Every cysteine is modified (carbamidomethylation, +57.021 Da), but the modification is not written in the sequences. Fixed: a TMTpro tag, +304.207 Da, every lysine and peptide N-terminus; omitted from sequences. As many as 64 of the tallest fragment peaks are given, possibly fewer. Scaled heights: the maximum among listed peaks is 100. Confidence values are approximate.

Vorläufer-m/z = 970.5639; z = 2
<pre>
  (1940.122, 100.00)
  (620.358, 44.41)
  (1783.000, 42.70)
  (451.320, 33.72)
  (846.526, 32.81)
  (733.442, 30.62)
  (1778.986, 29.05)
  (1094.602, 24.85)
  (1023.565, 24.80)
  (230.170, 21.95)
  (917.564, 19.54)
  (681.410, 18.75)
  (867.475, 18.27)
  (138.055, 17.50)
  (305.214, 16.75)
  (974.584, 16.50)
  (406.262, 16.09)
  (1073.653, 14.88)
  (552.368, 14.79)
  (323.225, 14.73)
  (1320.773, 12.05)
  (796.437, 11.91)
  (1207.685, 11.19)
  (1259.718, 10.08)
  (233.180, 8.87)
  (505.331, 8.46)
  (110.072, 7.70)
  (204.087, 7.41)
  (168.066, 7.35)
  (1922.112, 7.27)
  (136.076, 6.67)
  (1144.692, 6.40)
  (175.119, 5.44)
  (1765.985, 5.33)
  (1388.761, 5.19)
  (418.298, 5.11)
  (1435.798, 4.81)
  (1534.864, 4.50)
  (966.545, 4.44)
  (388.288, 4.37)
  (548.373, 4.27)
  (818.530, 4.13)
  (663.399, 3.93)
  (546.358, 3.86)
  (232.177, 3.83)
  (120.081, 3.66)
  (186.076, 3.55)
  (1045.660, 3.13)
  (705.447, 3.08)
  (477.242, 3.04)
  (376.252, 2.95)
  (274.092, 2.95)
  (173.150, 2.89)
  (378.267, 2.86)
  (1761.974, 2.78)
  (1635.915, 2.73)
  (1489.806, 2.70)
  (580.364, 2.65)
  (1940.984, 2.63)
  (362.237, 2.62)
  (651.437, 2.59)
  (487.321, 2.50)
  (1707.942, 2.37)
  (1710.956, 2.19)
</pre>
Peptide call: TVDLLAGVADQ[+0.9840]TK (0.99)
Modified residues: deamidation on Q11
Mass error: +0.5 ppm
Explained intensity: 68%
Backbone bonds with an ion: 12 of 12
Observed mass: 1939.113 Da
Peak labels: 305.21 = intact tag | 378.27 = a1 | 406.26 = b1 | 451.32 = y1 | 487.32 = b2-18 | 505.33 = b2 | 552.37 = y2 | 620.36 = b3 | 663.40 = y3-18 | 681.41 = y3 | 705.45 = a4 | 733.44 = b4 | 796.44 = y4 | 818.53 = a5 | 846.53 = b5 | 867.48 = y5 | 917.56 = b6 | 966.55 = y6 | 974.58 = b7 | 1023.57 = y7 | 1045.66 = a8 | 1073.65 = b8 | 1094.60 = y8 | 1144.69 = b9 | 1207.69 = y9 | 1259.72 = b10 | 1320.77 = y10 | 1388.76 = b11 | 1435.80 = y11 | 1489.81 = b12 | 1534.86 = y12 | 1940.12 = precursor

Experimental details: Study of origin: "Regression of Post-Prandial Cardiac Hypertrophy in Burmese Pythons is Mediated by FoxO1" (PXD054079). Source species: Python bivittatus. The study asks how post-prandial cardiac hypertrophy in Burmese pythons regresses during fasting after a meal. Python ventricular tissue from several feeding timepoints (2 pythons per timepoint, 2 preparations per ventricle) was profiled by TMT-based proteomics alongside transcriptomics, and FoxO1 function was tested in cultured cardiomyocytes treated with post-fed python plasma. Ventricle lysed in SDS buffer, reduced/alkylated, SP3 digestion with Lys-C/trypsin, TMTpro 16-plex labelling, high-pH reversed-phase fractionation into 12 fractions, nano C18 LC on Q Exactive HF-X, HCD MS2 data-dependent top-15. Recorded for this sample: material: heart ventricle tissue; mixed: pooled feeding timepoints (TMT multiplex). The protease here was trypsin. The measurements were made on Q Exactive HF-X. Processing: isotope clusters collapsed and converted to charge 1; other peaks left as measured.